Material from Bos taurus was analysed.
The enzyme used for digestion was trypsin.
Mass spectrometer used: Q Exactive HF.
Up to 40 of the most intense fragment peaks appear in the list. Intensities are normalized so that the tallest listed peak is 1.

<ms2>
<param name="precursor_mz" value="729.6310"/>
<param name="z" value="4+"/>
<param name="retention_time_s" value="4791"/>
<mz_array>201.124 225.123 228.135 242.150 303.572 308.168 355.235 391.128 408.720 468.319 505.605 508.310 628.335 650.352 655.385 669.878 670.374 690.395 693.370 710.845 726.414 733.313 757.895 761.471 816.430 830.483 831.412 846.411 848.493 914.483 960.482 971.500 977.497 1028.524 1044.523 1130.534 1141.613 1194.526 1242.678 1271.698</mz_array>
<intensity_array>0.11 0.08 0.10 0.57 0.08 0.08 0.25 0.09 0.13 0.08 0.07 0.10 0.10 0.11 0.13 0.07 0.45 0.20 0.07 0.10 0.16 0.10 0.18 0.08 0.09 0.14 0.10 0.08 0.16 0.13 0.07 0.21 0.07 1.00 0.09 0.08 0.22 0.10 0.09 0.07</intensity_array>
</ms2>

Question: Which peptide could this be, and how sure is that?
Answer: IQLISNM[Oxidation]LDKVNEM[Oxidation]IIGGGMAFTFLK, probability 99%

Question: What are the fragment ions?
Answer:
201.124	internal IS
225.123	b2-NH3+
228.135	internal IGG
242.150	b2+
355.235	b3+
391.128	internal NEM[Oxidation]
468.319	b4+
508.310	y4+
655.385	y5+
693.370	b12++
726.414	y6+
757.895	b13++
816.430	b7+
831.412	b14++
914.483	y8+
971.500	y9+
1028.524	y10+
1044.523	b9+
1141.613	y11+
1271.698	b11+

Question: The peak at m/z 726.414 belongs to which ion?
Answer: The m/z 726.414 peak is y6+, meaning the last 6 residues (AFTFLK), charge 1+.

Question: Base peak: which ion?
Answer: m/z 1028.524 is labelled y10+, which refers to the last 10 residues (GGGMAFTFLK), charge 1+.